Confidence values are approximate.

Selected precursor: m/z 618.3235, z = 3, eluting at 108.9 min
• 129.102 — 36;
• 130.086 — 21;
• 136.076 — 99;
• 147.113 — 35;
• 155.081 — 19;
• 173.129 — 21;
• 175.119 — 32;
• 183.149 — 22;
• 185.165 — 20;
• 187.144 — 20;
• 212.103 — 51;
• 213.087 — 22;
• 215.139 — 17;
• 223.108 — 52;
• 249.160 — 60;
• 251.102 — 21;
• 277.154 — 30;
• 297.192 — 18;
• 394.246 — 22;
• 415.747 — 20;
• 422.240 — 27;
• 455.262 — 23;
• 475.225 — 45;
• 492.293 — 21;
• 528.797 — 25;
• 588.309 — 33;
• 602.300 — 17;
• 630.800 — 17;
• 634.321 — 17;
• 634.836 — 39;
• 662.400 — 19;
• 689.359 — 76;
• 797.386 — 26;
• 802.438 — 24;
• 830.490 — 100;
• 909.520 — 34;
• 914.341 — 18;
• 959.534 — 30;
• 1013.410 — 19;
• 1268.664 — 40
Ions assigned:
m/z 147.113: y1
m/z 909.520: y8
m/z 455.262: y8^2
m/z 528.797: y9^2
m/z 1268.664: y11
m/z 634.836: y11^2
m/z 797.386: b8
m/z 129.102: y1-18
m/z 130.086: y1-17
m/z 212.103: int PGG
m/z 422.240: int PGGPL
m/z 136.076: imm(Y)
Top hit: YPGGPLPDFPNHSLTLK (fairly high)
Modified residues: none
Formula: C87H129N21O24
Precursor error: -1.8 ppm
Bonds covered: 4 of 16
Source protein: Adhesion G protein-coupled receptor B1 (Adgrb1, Q3UHD1)
Species: Mus musculus
Measured neutral mass: 1851.949 Da

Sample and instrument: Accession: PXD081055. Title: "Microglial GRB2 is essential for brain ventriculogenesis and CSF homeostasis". The biological source of the sample is Mus musculus. The study asks how loss of the adaptor protein GRB2 in microglia affects brain development and cerebrospinal fluid homeostasis. Whole brains from control (Grb2 fl/fl) mice and hydrocephalic mice with microglia-specific Grb2 deletion (Cx3cr1-Cre Grb2 fl/fl) were compared by label-free proteomics. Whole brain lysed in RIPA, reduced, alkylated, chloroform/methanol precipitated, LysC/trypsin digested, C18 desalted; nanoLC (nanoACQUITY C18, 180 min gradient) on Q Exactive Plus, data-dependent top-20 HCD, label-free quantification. Recorded for this sample: material: whole brain; genotype: wild type (Grb2 fl/fl control). Peptides were produced with trypsin as the protease. Acquisition details: instrument Q Exactive Plus, fragmentation HCD.